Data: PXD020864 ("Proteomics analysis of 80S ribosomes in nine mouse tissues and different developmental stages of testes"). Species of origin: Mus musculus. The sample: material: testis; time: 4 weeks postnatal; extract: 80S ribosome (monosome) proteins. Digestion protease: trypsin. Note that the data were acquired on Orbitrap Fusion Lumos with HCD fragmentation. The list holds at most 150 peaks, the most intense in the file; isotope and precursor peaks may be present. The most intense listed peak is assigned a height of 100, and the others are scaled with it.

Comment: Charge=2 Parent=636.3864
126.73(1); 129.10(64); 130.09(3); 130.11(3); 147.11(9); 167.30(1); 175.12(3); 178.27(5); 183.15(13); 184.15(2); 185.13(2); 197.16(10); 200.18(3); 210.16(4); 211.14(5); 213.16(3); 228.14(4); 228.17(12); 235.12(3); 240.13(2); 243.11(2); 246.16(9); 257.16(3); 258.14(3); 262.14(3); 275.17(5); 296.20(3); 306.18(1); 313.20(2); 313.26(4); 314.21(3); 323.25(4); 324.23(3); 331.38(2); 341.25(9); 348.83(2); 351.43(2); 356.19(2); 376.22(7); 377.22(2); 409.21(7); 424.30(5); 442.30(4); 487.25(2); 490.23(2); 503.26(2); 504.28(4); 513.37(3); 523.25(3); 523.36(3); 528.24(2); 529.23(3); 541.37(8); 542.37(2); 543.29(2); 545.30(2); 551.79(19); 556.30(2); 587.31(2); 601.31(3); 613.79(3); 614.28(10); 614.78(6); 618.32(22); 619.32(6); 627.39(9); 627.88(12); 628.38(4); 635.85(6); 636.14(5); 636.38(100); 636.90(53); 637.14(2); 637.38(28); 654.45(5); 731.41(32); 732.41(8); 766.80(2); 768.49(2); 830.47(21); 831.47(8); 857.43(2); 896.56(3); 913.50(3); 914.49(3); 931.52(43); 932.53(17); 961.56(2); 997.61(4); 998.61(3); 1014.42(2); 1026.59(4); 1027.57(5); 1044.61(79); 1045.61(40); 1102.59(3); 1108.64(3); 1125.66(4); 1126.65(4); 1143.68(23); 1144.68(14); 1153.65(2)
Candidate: LISKVIK(+43.01)NADK
P(correct): 0.80
Runners-up: something unlisted, 0.20
Observed mass: 1270.758 Da
Peak identities:
129.10	y1-H2O
731.41	y6
618.32	y5
830.47	y7
627.88	parent-H2O^2+ isotope
341.25	int(KVI)
627.39	parent-H2O^2+
147.11	y1
541.37	b5
831.47	y7 isotope
732.41	y6 isotope
619.32	y5 isotope
654.45	b6
424.30	b4-H2O
442.30	b4
1125.66	b10
513.37	a5
1108.64	b10-NH3
130.11	y1-H2O isotope
130.09	y1-NH3
523.36	b5-H2O
296.20	b3-H2O
314.21	b3
262.14	y2
542.37	b5 isotope